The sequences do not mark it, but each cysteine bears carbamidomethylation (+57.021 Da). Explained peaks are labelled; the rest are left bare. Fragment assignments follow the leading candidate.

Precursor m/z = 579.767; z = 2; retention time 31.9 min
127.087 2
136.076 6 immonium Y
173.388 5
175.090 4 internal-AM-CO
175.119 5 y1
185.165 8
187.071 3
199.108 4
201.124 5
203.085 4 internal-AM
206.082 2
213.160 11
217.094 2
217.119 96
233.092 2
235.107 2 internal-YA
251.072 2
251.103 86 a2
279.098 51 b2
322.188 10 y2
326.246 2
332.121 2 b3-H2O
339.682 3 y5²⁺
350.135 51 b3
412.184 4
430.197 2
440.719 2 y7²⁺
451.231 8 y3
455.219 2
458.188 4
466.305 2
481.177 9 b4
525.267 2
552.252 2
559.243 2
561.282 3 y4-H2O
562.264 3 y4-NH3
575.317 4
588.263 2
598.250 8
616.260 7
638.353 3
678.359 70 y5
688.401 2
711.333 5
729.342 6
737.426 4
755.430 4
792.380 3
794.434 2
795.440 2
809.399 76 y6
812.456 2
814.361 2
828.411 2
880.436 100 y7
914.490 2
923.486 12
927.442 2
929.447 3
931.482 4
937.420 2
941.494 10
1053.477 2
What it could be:
1. DYAMVQEFR (99%)
Modified residues: none; Theoretical neutral mass: 1157.5175 Da; Precursor neutral mass: 1157.519 Da

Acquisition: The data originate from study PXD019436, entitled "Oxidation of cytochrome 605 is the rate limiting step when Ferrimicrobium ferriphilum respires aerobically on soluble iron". The sample comes from Ferrimicrobium acidiphilum DSM 19497. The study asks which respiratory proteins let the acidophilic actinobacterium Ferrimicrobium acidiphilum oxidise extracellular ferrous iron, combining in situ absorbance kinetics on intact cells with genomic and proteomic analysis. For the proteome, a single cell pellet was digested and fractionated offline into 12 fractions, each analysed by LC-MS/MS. Conditions of this sample: run type: fraction series; strain: DSM 19497; material: cells; fraction: basic reverse phase fraction 06. For digestion, trypsin was used. Acquired on Orbitrap Fusion with HCD.